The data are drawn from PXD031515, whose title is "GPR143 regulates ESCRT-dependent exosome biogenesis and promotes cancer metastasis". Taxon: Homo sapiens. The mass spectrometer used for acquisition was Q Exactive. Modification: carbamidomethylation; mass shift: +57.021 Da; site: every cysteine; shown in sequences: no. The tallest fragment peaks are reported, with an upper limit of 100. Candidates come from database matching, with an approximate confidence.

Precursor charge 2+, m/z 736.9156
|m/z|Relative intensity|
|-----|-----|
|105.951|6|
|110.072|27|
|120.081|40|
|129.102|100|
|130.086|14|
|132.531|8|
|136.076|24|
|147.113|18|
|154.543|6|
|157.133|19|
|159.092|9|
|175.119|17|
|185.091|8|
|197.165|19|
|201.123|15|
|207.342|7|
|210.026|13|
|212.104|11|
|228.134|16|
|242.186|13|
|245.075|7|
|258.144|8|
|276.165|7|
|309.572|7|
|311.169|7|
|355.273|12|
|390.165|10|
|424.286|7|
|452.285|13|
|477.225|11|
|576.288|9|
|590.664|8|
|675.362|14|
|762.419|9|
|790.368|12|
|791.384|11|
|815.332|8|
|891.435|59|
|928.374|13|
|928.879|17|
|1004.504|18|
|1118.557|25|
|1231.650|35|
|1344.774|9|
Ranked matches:
  KILNITDVVAACR	high
Error: -1.0 ppm
Matched intensity: 34%
Organism: Homo sapiens
Precursor neutral mass: 1471.817 Da
Order not shown by the fragments: K1-I2, A10-C12
Interpreted peaks:
m/z 175.119: y1
m/z 477.225: y4
m/z 576.288: y5
m/z 675.362: y6
m/z 790.368: y7
m/z 891.435: y8
m/z 1004.504: y9
m/z 1118.557: y10
m/z 1231.650: y11
m/z 242.186: b2
m/z 355.273: b3
m/z 452.285: b4-NH3
m/z 791.384: y7 isotope